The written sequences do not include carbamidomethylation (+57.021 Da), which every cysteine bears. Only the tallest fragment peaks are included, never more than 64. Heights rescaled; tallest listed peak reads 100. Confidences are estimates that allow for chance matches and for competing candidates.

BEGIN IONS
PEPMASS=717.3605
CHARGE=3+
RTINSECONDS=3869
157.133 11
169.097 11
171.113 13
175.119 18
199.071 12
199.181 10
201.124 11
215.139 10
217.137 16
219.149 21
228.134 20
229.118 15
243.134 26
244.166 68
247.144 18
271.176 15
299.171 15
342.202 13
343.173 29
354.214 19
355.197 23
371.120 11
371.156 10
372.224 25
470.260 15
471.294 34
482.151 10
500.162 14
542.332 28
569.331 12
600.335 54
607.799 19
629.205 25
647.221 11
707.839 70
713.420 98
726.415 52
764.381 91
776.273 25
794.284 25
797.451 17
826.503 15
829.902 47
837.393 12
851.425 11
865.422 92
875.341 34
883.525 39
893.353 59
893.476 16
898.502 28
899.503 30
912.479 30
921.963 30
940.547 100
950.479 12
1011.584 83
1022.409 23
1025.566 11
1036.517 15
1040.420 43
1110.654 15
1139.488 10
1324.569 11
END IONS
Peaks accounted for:
244.166: y2+ +PK
372.224: y3+ +Q
471.294: y4+ +V
600.335: y5+ +E
713.420: y6+ +L
826.503: y7+ +I
883.525: y8+ +G
940.547: y9+ +G
1011.584: y10+ +A
1110.654: y11+ +V
647.221: b6+
794.284: b7+ +F
893.353: b8+ +V
1040.420: b9+ +F
1139.488: b10+ +V
1324.569: b13+ +AGG
354.214: y3-H2O+
355.197: y3-NH3+
371.120: b4-H2O+
500.162: b5-H2O+
629.205: b6-H2O+
776.273: b7-H2O+
875.341: b8-H2O+
1022.409: b9-H2O+
171.113: int. VA
201.124: int. EV-CO
215.139: int. LE-CO
219.149: int. FV-CO
228.134: int. VQ
229.118: int. EV
243.134: int. LE
247.144: int. FV
299.171: int. AGGI
342.202: int. LEV
470.260: int. LEVQ
Ranking:
  EDGSEEFVFVAGGILEVQPK, probability 0.99
Formula: C97H148N22O33
Calculated monoisotopic mass: 2149.0579 Da
Precursor mass error: +0.8 ppm
Share of listed intensity explained: 58%
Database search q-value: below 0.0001
Species: Cupriavidus necator
Measured neutral mass: 2149.060 Da
Order taken from the database: E1-E6, P19-K20

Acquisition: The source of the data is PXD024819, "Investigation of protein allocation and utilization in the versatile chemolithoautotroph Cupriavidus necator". The material is from Cupriavidus necator H16. The study asks how the chemolithoautotroph Cupriavidus necator H16 allocates its proteome across growth conditions. Cells were grown in chemostats limited by fructose, formate, succinate or ammonium, with the dilution (growth) rate raised stepwise from 0.05 to 0.25 per hour. Steady-state proteomes were quantified label-free and used to constrain a resource balance analysis model. The sample: strain: H16 (DSM 428); genome: GCA_000009285.2; material: whole cells; setting: chemostat steady state; medium: minimal medium, ammonium limitation (fructose carbon source); dilution rate: 0.20 per hour. Protease: trypsin. Fragmentation was carried out by HCD, with Q Exactive HF as the instrument.